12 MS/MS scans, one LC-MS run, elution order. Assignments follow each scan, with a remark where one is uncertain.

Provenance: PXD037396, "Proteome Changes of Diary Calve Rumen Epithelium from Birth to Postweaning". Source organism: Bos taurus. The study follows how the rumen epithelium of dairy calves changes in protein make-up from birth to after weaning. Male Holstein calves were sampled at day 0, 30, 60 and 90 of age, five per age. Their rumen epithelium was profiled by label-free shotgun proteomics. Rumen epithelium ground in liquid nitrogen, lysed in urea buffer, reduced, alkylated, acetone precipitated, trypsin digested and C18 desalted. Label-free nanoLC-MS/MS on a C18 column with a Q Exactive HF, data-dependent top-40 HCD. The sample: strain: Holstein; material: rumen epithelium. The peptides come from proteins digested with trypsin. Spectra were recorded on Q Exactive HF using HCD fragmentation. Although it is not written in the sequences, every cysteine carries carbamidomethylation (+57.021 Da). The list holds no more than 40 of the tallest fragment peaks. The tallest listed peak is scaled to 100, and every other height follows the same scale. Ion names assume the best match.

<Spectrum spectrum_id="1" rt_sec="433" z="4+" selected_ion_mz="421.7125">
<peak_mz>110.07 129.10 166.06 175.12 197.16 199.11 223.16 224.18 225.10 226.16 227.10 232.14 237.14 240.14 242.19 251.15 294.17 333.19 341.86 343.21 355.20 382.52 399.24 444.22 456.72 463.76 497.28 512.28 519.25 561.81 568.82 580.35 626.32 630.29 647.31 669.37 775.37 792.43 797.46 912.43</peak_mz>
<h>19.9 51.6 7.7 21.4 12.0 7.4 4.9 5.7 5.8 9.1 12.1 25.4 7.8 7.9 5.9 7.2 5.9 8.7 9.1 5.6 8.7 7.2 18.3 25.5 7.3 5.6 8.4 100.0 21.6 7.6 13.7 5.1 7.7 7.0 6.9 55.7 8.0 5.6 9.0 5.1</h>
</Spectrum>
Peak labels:
110.07 → Imm-H
175.12 → y1
343.21 → y3
497.28 → y10 2+
561.81 → y11 2+
626.32 → y12 2+
Best match: AHSHEEASRPAAPPAR (prob. 90%)
Calculated monoisotopic mass: 1682.8237 Da; Error: -1.7 ppm; Cleavages seen: 5 of 15; Species: Bos taurus; Observed mass: 1682.821 Da

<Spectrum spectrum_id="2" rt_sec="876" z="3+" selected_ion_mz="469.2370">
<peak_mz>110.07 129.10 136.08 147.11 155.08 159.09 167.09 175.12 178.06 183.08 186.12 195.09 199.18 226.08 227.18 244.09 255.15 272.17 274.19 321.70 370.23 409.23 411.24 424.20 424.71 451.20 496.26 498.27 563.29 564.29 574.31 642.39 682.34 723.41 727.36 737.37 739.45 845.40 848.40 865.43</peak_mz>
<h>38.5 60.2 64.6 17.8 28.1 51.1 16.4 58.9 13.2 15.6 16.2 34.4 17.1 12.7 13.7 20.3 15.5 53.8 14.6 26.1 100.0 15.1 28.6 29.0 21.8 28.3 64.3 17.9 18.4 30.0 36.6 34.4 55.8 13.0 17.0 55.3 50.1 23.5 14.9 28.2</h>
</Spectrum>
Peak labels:
110.07 → Imm-H
136.08 → Imm-Y
175.12 → y1
183.08 → b2-NH3
274.19 → y2
411.24 → y3
424.20 → b4-H2O
424.71 → y6-NH3 2+
574.31 → y4
737.37 → y5
848.40 → y6-NH3
865.43 → y6
Best match: QAQNVQYYHVR (prob. 99%)
Calculated monoisotopic mass: 1404.6898 Da; Error: -0.5 ppm; Cleavages seen: 6 of 10; Species: Bos taurus; Observed mass: 1404.689 Da

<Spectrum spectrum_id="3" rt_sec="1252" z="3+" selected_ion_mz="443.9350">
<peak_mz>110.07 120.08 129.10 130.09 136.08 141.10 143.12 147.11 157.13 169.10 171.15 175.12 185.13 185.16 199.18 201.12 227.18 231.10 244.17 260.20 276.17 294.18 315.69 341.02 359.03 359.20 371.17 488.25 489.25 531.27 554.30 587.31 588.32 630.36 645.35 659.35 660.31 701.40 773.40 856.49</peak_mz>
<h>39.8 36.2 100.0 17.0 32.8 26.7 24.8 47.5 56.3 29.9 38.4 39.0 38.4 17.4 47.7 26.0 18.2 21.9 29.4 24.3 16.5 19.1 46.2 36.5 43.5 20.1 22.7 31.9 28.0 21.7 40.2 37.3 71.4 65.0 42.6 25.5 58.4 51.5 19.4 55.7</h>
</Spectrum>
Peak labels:
120.08 → Imm-F
129.10 → y1-H2O
130.09 → y1-NH3
147.11 → y1
171.15 → a2
201.12 → y2-NH3
856.49 → y8
Best match: VVFKPSVVQQAK (prob. 60%)
Observed mass: 1328.783 Da

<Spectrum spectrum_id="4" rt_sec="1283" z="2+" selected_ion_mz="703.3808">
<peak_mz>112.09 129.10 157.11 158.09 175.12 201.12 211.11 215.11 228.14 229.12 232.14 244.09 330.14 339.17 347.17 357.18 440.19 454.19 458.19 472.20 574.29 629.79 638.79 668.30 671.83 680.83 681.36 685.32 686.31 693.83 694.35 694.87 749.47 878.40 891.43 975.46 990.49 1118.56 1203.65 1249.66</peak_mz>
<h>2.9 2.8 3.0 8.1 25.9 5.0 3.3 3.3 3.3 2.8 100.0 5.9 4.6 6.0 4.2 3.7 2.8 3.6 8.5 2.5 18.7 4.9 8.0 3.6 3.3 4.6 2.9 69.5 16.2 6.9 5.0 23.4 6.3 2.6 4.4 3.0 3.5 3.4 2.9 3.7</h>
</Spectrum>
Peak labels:
112.09 → Imm-R-NH3
157.11 → y1-H2O
158.09 → y1-NH3
175.12 → y1
694.87 → prec-NH3 2+
891.43 → b8
990.49 → b9
1118.56 → b10
1249.66 → y11
Best match: RGEVGTYQVQLR (prob. 90%)
Calculated monoisotopic mass: 1404.7474 Da; Error: -0.2 ppm; Cleavages seen: 5 of 11; Species: Bos taurus; Observed mass: 1404.747 Da

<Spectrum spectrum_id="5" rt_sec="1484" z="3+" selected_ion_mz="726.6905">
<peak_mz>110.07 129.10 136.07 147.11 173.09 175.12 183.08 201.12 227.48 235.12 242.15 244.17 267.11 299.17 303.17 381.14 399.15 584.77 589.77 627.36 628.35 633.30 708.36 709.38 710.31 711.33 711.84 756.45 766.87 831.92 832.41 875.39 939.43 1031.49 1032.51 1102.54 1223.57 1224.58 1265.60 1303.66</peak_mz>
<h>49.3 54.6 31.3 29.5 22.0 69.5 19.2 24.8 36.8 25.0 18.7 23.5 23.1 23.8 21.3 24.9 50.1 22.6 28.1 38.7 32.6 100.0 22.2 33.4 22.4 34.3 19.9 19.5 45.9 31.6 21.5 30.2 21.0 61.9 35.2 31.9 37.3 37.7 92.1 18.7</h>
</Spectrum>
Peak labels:
110.07 → Imm-H
173.09 → a2
175.12 → y1
183.08 → b2-H2O
201.12 → TV internal
235.12 → PH internal
242.15 → IQ internal
299.17 → IQG internal
303.17 → y3
399.15 → b4-H2O
584.77 → y12 2+
633.30 → y7
766.87 → y16-NH3 2+
831.92 → y17 2+
875.39 → y9
1031.49 → y11
1265.60 → y13
1303.66 → b13
Best match: EADTVIQGVPHGVNQAGSDAGR (prob. 90%)
Calculated monoisotopic mass: 2177.0461 Da; Error: +1.6 ppm; Cleavages seen: 8 of 21; Species: Bos taurus; Observed mass: 2177.050 Da

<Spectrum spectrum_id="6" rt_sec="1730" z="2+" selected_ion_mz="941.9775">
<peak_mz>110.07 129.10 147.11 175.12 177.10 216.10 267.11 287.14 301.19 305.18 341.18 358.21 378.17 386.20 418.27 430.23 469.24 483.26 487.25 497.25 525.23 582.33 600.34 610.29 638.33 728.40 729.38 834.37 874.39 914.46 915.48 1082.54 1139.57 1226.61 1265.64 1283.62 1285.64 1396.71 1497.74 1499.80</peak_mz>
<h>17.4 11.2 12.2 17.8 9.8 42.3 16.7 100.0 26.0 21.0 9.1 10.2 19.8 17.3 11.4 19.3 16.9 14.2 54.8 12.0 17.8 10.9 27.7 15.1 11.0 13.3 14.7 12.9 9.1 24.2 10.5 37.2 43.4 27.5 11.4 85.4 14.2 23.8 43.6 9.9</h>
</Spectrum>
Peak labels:
129.10 → y1-H2O
147.11 → y1
216.10 → b2
287.14 → b3
358.21 → a4
386.20 → b4
430.23 → y4
469.24 → b5-H2O
487.25 → b5
582.33 → b6-H2O
600.34 → b6
729.38 → y7
914.46 → y9
1082.54 → y11
1139.57 → y12
1226.61 → y13
1283.62 → b14
1396.71 → b15
1497.74 → y16
Best match: TNAVTLGSGPAGQELGPGEK (prob. 99%)
Calculated monoisotopic mass: 1881.9432 Da; Error: -1.5 ppm; Cleavages seen: 14 of 19; Species: Bos taurus; Observed mass: 1881.940 Da

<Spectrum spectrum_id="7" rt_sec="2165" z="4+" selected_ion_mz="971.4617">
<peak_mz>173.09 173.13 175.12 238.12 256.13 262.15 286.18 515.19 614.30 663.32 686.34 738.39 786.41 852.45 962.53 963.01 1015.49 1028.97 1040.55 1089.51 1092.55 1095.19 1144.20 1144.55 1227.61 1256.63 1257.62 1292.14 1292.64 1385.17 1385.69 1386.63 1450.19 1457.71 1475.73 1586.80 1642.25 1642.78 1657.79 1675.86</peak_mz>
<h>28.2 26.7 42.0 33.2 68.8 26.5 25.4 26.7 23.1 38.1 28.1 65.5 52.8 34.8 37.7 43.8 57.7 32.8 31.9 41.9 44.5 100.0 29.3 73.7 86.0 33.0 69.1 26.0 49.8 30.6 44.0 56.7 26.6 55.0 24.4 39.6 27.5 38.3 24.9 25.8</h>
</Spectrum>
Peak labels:
173.09 → b2
175.12 → y1
256.13 → b3-H2O
515.19 → PCQE internal
614.30 → y11 2+
786.41 → y7
1092.55 → y19 2+
1095.19 → y28 3+
1227.61 → y11
1256.63 → y22 2+
1292.14 → y23 2+
1292.64 → y23 2+ M+1
1385.17 → y24 2+
1457.71 → y13-H2O
1475.73 → y13
1642.25 → y28 2+
1657.79 → y15-H2O
1675.86 → y15
Best match: ATTVAGVPCQEWAAQEPHHHSIFTPETNPQSGLER (prob. 90%)
Calculated monoisotopic mass: 3881.8180 Da; Error: -0.1 ppm; Cleavages seen: 11 of 34; Species: Bos taurus; Observed mass: 3881.818 Da

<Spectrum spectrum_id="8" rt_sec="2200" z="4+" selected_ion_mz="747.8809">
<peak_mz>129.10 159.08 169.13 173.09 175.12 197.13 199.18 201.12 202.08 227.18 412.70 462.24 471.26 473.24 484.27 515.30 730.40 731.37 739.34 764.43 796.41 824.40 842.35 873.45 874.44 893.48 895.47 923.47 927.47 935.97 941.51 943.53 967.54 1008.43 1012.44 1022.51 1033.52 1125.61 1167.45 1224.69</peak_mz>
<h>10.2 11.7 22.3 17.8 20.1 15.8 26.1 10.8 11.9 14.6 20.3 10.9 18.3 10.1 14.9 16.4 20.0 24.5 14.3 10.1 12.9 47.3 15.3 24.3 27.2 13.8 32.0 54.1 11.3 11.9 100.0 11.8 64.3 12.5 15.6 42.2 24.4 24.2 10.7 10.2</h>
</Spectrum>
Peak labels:
129.10 → y1-H2O
159.08 → a2
412.70 → b8 2+
462.24 → b9 2+
471.26 → y8 2+
515.30 → y4
796.41 → a8
824.40 → b8
895.47 → a9
923.47 → b9
941.51 → y8
1033.52 → y19 2+
1224.69 → y11
Best match: DAQGRPQAVPVTGDENEVAIPSLEPDRK (prob. 60%)
Observed mass: 2987.494 Da

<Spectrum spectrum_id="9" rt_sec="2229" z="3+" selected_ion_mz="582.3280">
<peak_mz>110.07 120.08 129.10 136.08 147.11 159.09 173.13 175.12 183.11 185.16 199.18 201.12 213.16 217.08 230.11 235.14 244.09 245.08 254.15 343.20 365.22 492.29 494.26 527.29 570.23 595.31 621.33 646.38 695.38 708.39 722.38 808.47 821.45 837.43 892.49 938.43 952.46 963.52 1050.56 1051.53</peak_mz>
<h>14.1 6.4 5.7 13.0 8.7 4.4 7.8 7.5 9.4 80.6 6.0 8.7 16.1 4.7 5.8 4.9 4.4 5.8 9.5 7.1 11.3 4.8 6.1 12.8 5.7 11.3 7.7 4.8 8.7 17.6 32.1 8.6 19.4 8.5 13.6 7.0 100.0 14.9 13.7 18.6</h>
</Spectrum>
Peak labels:
129.10 → y1-H2O
136.08 → Imm-Y
147.11 → y1
527.29 → b4
646.38 → y6
695.38 → b6
808.47 → b7
Best match: RLEQPALYQVALSEK (prob. 90%)
Calculated monoisotopic mass: 1743.9519 Da; Error: +5.9 ppm; Cleavages seen: 5 of 14; Observed mass: 1743.962 Da

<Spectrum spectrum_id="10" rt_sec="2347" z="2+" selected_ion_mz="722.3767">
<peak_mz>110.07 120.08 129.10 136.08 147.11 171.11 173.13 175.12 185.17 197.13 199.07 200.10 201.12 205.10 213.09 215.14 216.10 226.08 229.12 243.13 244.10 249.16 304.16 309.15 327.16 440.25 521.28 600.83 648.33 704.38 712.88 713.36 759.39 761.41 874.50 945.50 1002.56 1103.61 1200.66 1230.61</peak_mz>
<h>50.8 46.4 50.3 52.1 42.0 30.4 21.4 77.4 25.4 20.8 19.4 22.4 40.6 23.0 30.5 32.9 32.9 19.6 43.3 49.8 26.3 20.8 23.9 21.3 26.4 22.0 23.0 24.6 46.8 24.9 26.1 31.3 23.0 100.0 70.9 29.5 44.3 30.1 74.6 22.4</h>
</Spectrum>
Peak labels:
173.13 → LS-CO internal
175.12 → y1
197.13 → LT-H2O internal
201.12 → LS internal
215.14 → LT internal
216.10 → a2
226.08 → b2-H2O
244.10 → b2
309.15 → PTQ-H2O internal
327.16 → PTQ internal
440.25 → PTQI internal
600.83 → y11 2+
648.33 → y6
713.36 → prec-H2O 2+
761.41 → y7
874.50 → y8
1002.56 → y9
1103.61 → y10
1200.66 → y11
Best match: NEPTQILSLTGDR (prob. 99%)
Calculated monoisotopic mass: 1442.7365 Da; Error: +1.6 ppm; Cleavages seen: 7 of 12; Species: Bos taurus; Observed mass: 1442.739 Da

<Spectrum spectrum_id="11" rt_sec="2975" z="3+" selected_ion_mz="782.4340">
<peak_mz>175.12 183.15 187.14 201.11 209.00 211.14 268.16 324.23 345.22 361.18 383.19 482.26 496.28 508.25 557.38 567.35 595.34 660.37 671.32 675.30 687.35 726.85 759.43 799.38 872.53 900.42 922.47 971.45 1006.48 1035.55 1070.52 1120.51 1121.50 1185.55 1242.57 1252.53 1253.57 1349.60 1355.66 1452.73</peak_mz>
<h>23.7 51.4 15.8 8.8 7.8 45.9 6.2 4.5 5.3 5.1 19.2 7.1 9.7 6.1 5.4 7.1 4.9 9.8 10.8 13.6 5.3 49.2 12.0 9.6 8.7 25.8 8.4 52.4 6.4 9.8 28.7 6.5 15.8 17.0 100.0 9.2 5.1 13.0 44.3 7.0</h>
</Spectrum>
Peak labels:
175.12 → y1
345.22 → y3
660.37 → y6
759.43 → y7
872.53 → y8
Best match: HPKPEVLGTSADGALLVSLDGLR (prob. 60%)
Observed mass: 2344.280 Da
Probably mixed in: LPIGDVATQYFADR, 2+, precursor 783.40. Ions: b2 211.14, b3 324.23, y3 361.18, b5 496.28, b6 595.34, y5 671.32, y6 799.38, y7 900.42, y8 971.45, y9 1070.52, y10 1185.55, y11 1242.57, y12 1355.66

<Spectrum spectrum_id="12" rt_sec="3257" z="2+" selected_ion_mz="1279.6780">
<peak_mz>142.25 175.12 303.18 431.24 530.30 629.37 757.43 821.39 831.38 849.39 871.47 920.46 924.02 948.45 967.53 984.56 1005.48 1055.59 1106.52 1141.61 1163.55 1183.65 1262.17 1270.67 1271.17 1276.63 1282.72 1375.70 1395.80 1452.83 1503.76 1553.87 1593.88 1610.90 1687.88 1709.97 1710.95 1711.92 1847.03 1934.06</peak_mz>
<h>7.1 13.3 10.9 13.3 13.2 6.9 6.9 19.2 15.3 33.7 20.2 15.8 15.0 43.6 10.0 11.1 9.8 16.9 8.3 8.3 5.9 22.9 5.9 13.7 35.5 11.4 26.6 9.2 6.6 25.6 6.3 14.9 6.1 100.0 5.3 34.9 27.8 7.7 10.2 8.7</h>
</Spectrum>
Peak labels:
175.12 → y1
303.18 → y3
431.24 → y4
530.30 → y5
629.37 → y6
757.43 → y7
821.39 → a7
831.38 → b7-H2O
849.39 → b7
871.47 → y8
920.46 → a8
924.02 → y18 2+
948.45 → b8
967.53 → y19 2+
984.56 → y9
1005.48 → b9
1055.59 → y10
1106.52 → b10
1141.61 → y22 2+
1163.55 → b11
1183.65 → y11
1270.67 → prec-H2O 2+
1271.17 → prec-NH3 2+
1276.63 → b12
1282.72 → y12
1375.70 → b13
1395.80 → y13
1452.83 → y14
1503.76 → b14
1553.87 → y15
1593.88 → y16-NH3
1610.90 → y16
1687.88 → b16
1709.97 → y17
1847.03 → y18
1934.06 → y19
Best match: YLNSFSHVGTGIVQAINQVVQGAR (prob. 99%)
Calculated monoisotopic mass: 2557.3401 Da; Error: +0.5 ppm; Cleavages seen: 19 of 23; Species: Bos taurus; Observed mass: 2557.341 Da